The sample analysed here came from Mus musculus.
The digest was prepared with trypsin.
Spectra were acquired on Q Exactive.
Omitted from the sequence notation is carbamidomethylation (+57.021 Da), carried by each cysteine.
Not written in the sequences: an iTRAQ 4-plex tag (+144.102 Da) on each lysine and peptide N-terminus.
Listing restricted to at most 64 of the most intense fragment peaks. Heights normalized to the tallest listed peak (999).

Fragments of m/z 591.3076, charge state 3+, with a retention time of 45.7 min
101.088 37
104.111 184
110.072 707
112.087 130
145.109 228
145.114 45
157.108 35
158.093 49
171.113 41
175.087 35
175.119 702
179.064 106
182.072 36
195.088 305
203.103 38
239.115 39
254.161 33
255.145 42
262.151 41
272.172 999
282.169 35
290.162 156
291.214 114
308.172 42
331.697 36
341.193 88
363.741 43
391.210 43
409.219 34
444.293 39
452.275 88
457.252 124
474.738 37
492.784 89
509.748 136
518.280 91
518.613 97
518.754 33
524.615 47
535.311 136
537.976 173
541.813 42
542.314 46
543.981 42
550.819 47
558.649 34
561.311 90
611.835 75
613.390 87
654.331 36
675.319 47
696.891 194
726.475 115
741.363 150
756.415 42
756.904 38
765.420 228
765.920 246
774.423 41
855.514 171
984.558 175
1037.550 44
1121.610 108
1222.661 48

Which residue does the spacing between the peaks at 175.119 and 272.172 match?
The residue matching the gap of 97.053 is proline (P), residue mass 97.053.

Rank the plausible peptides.
HGLTHEELKS[Phospho]PR
Assignment confidence: very high, 99%

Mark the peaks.
110.072 H immonium
112.087 R-NH3 immonium
145.109 tag ion
157.108 y1-H2O+
158.093 y1-NH3+
171.113 int. GL
175.119 y1+
239.115 int. TH
254.161 y2-H2O+
255.145 y2-NH3+
272.172 y2+
282.169 b1+
341.193 y3-H3PO4+
363.741 y5-H3PO4++
409.219 int. GLTH
452.275 b3+
474.738 b7++
492.784 y7-H3PO4++
535.311 b4-H2O+
558.649 prec-H3PO4+++
561.311 y8-H3PO4++
611.835 y9-H3PO4++
613.390 y4-H3PO4+
696.891 y11-H3PO4++
726.475 y5-H3PO4+
855.514 y6-H3PO4+
984.558 y7-H3PO4+
1121.610 y8-H3PO4+
1222.661 y9-H3PO4+